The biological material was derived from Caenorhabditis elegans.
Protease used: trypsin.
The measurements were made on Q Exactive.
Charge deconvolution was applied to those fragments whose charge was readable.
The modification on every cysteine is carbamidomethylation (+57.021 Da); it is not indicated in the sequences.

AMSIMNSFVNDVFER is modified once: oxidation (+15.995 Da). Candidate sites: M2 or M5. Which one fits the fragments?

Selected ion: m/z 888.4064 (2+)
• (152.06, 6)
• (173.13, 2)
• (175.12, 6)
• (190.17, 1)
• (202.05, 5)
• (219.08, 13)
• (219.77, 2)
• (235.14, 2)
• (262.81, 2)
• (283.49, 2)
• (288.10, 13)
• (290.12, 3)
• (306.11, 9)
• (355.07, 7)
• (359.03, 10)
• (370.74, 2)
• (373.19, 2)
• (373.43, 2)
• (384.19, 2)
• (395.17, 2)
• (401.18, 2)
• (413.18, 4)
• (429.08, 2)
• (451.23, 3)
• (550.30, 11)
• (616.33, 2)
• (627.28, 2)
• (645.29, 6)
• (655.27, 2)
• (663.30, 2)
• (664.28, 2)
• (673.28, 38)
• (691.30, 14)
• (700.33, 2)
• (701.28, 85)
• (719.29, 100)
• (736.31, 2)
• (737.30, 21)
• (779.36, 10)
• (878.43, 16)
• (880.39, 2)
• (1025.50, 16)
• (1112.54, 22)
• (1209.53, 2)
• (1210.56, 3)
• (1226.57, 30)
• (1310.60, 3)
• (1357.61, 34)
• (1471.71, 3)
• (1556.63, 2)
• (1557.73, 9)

It is on M2, making the peptide AM[Oxidation]SIMNSFVNDVFER. It is M2, and not M5, that fits b2 at 219.08, b3 at 306.11 and y11 at 1357.61.

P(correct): 99%
Interpreted peaks:
- y11, 1357.61
- y10, 1226.57
- y9, 1112.54
- y7, 878.43
- y8, 1025.50
- b2, 219.08
- b3-H2O, 288.10
- y6, 779.36
- b3, 306.11
- y13, 1557.73
- y1, 175.12
- y3, 451.23
- b6, 664.28
- b4-H2O, 401.18